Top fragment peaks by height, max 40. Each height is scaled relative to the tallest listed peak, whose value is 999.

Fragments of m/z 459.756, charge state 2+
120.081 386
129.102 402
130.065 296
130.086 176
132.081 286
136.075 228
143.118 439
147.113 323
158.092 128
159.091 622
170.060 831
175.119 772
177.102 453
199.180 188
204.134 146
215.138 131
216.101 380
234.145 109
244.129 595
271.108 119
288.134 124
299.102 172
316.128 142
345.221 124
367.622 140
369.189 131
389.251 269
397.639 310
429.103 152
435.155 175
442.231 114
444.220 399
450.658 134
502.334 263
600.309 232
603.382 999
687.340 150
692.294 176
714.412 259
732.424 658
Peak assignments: y1 175.119; y3 389.251; y4 502.334; y5 603.382; y6 732.424; b2 316.128; y1-NH3 158.092; y6-H2O 714.412; a2 288.134; imm W 159.091
Suggested sequence: WETIITR
Reliability: firm
PTMs: none
Chemical formula: C42H67N11O12
Explained intensity: 35%
Precursor neutral mass: 917.497 Da

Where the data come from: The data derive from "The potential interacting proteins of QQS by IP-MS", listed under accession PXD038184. The sample comes from Arabidopsis thaliana. Recorded for this sample: material: anthers; time: flower stage 12-15; extract: immunoprecipitate. The protein sample was treated with trypsin for digestion. Spectra were recorded on LTQ using HCD fragmentation.